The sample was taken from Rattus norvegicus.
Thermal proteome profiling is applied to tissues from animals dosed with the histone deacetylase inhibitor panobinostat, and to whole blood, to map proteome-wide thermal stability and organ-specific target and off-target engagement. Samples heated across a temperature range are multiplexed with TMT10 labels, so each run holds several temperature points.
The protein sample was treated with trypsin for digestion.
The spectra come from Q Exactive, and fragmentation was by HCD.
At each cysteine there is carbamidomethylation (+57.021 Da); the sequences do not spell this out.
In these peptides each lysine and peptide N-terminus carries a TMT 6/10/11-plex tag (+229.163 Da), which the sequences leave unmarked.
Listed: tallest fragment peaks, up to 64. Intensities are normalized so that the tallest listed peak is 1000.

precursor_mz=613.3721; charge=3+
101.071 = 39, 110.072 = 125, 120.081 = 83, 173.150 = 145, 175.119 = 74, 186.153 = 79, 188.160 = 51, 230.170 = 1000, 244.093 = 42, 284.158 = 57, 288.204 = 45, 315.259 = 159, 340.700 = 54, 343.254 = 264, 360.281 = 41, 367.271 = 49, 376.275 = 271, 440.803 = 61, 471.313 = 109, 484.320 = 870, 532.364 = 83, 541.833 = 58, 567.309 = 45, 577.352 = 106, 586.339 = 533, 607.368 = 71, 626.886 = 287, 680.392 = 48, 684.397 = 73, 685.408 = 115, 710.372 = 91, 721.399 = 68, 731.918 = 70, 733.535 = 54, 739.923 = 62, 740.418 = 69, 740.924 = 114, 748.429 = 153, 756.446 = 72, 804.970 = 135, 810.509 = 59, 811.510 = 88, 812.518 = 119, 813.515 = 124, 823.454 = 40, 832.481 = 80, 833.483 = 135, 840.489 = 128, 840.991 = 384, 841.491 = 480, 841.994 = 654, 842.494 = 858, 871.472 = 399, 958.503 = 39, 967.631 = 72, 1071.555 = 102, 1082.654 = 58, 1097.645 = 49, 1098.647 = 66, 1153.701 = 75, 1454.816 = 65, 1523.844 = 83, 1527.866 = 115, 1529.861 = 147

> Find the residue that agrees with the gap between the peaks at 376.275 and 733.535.
The match is lysine (K) with a TMT 6/10/11-plex tag: gap 357.260, residue mass 357.258.

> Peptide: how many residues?
It contains 10 residues.

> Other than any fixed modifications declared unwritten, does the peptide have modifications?
No reportable modification.

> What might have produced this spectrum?
LQDVADSFKK, 99%

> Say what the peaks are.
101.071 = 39 [imm Q], 110.072 = 125 [unassigned], 120.081 = 83 [imm F], 173.150 = 145 [unassigned], 175.119 = 74 [unassigned], 186.153 = 79 [unassigned], 188.160 = 51 [unassigned], 230.170 = 1000 [tag ion], 244.093 = 42 [internal-QD], 284.158 = 57 [unassigned], 288.204 = 45 [unassigned], 315.259 = 159 [a1], 340.700 = 54 [unassigned], 343.254 = 264 [b1], 360.281 = 41 [unassigned], 367.271 = 49 [y2++], 376.275 = 271 [y1], 440.803 = 61 [y3++], 471.313 = 109 [b2], 484.320 = 870 [y4++], 532.364 = 83 [unassigned], 541.833 = 58 [y5++], 567.309 = 45 [unassigned], 577.352 = 106 [y6++], 586.339 = 533 [b3], 607.368 = 71 [prec-H2O+++], 626.886 = 287 [y7++], 680.392 = 48 [unassigned], 684.397 = 73 [y8++], 685.408 = 115 [b4], 710.372 = 91 [unassigned], 721.399 = 68 [unassigned], 731.918 = 70 [b9++], 733.535 = 54 [y2], 739.923 = 62 [y9-NH3++], 740.418 = 69 [y9-NH3++ isotope], 740.924 = 114 [y9-NH3++ 2nd isotope], 748.429 = 153 [y9++], 756.446 = 72 [b5], 804.970 = 135 [unassigned], 810.509 = 59 [unassigned], 811.510 = 88 [unassigned], 812.518 = 119 [unassigned], 813.515 = 124 [unassigned], 823.454 = 40 [unassigned], 832.481 = 80 [unassigned], 833.483 = 135 [unassigned], 840.489 = 128 [unassigned], 840.991 = 384 [unassigned], 841.491 = 480 [unassigned], 841.994 = 654 [unassigned], 842.494 = 858 [unassigned], 871.472 = 399 [b6], 958.503 = 39 [b7], 967.631 = 72 [y4], 1071.555 = 102 [unassigned], 1082.654 = 58 [y5], 1097.645 = 49 [unassigned], 1098.647 = 66 [unassigned], 1153.701 = 75 [y6], 1454.816 = 65 [unassigned], 1523.844 = 83 [unassigned], 1527.866 = 115 [unassigned], 1529.861 = 147 [unassigned]